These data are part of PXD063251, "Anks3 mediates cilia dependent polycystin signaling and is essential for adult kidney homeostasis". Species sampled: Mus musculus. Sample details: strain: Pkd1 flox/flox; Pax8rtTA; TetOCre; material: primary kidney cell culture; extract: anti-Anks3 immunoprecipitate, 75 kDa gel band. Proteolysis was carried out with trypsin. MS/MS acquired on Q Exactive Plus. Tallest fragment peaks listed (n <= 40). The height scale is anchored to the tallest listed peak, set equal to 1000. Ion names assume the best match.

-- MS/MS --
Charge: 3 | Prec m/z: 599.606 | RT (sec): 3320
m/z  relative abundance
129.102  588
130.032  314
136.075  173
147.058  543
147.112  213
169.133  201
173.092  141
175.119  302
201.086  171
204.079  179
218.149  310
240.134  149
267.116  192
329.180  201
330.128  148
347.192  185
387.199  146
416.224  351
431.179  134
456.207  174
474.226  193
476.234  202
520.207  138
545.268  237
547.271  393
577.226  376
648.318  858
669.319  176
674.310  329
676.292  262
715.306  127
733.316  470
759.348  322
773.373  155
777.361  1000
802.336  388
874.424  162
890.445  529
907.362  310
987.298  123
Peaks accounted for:
* 129.102 = y1-H2O
* 147.112 = y1
* 173.092 = int. TA
* 201.086 = int. AE
* 218.149 = y2
* 329.180 = y3-H2O
* 330.128 = int. AEE
* 347.192 = y3
* 431.179 = int. ETAE
* 456.207 = b4-CH4SO
* 476.234 = y4
* 520.207 = b4
* 547.271 = y5
* 577.226 = b5
* 648.318 = y6
* 669.319 = b7-CH4SO
* 676.292 = b6
* 715.306 = b7-H2O
* 733.316 = b7
* 759.348 = y7-H2O
* 777.361 = y7
* 890.445 = y8
* 907.362 = b8
Peptide candidates:
1) KM(ox)EDGVGC(pam)LETAEEAK, 0.90
Modifications: oxidation on M2 and propionamide on C8; Bond coverage: 12 of 15; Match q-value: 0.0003; From protein: Myosin-9 (Myh9, Q8VDD5); Neutral mass: 1795.796 Da